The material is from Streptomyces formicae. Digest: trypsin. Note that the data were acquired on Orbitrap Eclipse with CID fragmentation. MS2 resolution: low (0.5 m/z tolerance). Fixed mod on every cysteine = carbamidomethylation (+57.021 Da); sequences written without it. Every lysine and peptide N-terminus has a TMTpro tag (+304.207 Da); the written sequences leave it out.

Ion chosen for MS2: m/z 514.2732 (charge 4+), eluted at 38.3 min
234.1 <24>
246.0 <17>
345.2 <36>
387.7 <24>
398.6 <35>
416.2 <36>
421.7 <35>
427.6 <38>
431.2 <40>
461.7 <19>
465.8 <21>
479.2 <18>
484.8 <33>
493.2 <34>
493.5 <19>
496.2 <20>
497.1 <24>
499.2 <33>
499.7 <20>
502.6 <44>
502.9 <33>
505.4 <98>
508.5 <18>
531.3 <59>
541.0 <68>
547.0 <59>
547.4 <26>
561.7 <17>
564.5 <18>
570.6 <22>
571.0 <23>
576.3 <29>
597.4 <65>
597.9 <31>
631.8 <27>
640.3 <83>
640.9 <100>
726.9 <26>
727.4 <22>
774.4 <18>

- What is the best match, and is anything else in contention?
  - EGRPHAGLASDGADAVAR | near certain

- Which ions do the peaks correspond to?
  246.0 y2 | 345.2 y3 | 387.7 y8++ | 416.2 y4 | 431.2 y9++ | 505.4 b7++ | 531.3 y5 | 561.7 b8++ | 597.4 b9++ | 631.8 b10-H2O++ | 640.9 b10++ | 726.9 b12++ | 774.4 y8